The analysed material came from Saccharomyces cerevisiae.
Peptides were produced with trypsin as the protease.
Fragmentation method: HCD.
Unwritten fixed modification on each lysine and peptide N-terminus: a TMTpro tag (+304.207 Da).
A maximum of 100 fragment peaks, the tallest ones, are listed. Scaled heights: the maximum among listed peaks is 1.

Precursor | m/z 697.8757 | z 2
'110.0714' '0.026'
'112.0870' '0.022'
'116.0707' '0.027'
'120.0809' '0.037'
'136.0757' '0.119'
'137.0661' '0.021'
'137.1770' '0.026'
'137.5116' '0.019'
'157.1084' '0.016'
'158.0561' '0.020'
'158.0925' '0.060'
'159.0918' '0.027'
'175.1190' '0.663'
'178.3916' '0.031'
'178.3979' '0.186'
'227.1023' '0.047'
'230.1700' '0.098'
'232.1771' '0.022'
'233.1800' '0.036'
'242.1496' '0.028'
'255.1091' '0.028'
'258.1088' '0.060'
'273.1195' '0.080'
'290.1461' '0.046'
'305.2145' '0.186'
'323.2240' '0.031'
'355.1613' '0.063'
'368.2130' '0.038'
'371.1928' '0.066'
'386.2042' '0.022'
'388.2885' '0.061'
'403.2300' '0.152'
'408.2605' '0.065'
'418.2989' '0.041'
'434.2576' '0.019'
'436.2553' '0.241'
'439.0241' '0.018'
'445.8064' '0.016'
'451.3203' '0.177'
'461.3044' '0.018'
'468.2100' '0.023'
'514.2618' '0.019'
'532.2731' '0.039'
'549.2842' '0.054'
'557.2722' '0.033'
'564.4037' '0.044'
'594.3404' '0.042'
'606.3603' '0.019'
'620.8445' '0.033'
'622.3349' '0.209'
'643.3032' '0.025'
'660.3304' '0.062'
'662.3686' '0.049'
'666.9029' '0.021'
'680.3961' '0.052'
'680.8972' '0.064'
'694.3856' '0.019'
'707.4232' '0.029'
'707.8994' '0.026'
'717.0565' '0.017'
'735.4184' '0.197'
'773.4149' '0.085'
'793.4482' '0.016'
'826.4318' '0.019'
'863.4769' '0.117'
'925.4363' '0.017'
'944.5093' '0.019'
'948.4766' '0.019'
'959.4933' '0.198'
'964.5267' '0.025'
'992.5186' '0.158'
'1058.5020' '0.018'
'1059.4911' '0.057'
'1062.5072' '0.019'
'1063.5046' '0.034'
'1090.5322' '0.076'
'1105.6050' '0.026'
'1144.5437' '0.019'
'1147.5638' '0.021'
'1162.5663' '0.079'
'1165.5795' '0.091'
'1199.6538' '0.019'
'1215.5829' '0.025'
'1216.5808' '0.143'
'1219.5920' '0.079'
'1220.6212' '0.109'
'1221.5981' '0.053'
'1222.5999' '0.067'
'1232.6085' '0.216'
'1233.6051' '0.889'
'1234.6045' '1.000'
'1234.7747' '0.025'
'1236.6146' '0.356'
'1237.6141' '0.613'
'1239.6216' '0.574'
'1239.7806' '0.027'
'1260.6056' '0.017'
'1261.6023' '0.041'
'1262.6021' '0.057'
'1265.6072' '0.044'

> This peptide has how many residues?
The peptide has 8 residues.

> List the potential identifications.
MWLQEIDR
ID confidence: 0.99

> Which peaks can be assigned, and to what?
175.12  y1
290.15  y2
403.23  y3
532.27  y4
660.33  y5
773.41  y6
959.49  y7
436.26  b1
622.33  b2
735.42  b3
863.48  b4
992.52  b5
1105.61  b6
1220.62  b7
157.11  y1-H2O
158.09  y1-NH3
273.12  y2-NH3
386.20  y3-NH3
514.26  y4-H2O
643.30  y5-NH3
408.26  a1
594.34  a2
707.42  a3
964.53  a5
371.19  int. LQE
557.27  int. WLQE
112.09  imm(R-NH3)
159.09  imm(W)
305.21  cleaved tag